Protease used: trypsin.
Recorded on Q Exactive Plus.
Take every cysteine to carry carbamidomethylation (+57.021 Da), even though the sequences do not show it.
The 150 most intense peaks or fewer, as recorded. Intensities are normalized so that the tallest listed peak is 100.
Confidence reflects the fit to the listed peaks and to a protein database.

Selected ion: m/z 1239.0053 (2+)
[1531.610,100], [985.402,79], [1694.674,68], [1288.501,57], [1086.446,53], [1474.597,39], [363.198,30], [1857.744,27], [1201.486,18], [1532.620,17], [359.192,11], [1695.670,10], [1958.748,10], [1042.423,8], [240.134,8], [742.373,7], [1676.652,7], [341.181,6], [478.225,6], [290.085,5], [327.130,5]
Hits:
  GSITCTYYGWSDTPSCYDSTR (prob. 99%)
Mods: only the fixed ones; Theoretical neutral mass: 2475.9947 Da; Mass error: +0.5 ppm; Matched intensity: 94%; Cleavages seen: 11 of 20; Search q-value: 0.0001; Observed mass: 2475.996 Da; Residues the ladder does not order: G1-T4, C5-T6, P14-Y17, S19-R21
Explained peaks:
363.198,y3
478.225,y4
985.402,y8
1086.446,y9
1201.486,y10
1288.501,y11
1474.597,y12
1531.610,y13
1694.674,y14
1857.744,y15
359.192,b4
1676.652,y14-H2O
240.134,b3-H2O
341.181,b4-H2O
1532.620,y13+i
1695.670,y14+i